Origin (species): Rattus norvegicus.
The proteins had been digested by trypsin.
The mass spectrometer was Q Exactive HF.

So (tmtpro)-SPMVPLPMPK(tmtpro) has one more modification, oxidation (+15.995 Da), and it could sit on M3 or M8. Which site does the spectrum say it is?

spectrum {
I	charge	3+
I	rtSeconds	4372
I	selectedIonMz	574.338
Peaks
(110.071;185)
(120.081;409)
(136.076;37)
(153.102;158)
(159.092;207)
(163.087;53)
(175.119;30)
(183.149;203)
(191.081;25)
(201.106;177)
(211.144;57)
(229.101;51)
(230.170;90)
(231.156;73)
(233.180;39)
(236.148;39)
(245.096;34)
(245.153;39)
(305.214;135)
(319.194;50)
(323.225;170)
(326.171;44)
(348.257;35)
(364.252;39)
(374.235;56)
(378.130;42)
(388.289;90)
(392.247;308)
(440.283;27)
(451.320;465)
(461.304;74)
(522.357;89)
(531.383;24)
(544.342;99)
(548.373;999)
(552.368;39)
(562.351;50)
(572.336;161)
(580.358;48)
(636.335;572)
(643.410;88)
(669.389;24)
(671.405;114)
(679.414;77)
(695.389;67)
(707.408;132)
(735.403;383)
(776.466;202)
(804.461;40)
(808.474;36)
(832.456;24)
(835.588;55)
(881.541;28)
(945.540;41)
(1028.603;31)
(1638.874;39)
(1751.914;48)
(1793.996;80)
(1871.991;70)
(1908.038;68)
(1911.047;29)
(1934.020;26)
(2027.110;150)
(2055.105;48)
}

Placement on M3 fits b3 at 636.335, b4 at 735.403 and y4 at 776.466; placement on M8 does not. M3 is the site: (tmtpro)-SPM(ox)VPLPMPK(tmtpro).

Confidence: 99%
Explained peaks: 183.149 (int PL-CO), 201.106 (int PM-CO), 211.144 (int PL), 229.101 (int PM), 245.096 (int PM(ox)), 305.214 (whole tag), 364.252 (a1), 392.247 (b1), 451.320 (y1), 461.304 (a2), 548.373 (y2), 572.336 (b3-CH4SO), 636.335 (b3), 671.405 (b4-CH4SO), 679.414 (y3), 707.408 (a4), 735.403 (b4), 776.466 (y4), 804.461 (a5), 832.456 (b5), 881.541 (b6-CH4SO), 945.540 (b6)